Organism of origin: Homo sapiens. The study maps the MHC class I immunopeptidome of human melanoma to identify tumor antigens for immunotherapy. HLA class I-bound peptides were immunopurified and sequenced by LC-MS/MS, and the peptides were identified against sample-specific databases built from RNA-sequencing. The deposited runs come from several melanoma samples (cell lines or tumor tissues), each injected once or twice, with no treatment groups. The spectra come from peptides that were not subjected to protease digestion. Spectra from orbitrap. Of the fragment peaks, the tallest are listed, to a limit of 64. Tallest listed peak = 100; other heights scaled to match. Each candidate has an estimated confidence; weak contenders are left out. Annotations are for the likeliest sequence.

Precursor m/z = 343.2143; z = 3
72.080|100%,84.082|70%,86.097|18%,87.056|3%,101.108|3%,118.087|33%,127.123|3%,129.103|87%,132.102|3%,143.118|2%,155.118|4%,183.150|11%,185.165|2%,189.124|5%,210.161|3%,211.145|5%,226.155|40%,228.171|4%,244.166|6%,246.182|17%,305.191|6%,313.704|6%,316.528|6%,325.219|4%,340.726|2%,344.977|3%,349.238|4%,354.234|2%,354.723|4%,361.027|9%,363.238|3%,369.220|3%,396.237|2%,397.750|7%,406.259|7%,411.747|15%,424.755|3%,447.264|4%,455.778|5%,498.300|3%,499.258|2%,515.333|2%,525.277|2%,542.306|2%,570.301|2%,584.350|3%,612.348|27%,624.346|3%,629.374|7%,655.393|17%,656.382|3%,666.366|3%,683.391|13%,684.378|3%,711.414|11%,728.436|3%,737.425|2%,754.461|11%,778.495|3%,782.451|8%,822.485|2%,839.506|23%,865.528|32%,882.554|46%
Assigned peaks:
118.087,y1
189.124,y2
228.171,b2
313.704,b5++
363.238,b6++
839.506,b7
455.778,b8++
782.451,y7-H2O
210.161,b2-H2O
211.145,b2-NH3
305.191,b5-NH3++
354.234,b6-H2O++
354.723,b6-NH3++
822.485,b7-NH3
411.747,b7-NH3++
447.264,b8-NH3++
101.108,a1
72.080,imm(V)
84.082,imm(K-NH3)
86.097,imm(L/I)
87.056,imm(N)
Call: KVLERVNAV
ID confidence: 99%
Other contenders: -
Elemental formula: C45H82N14O13; Mass error: +2.4 ppm; Backbone bonds with an ion: 5 of 8; Source protein: Proteasome activator complex subunit 2 (PSME2, Q9UL46)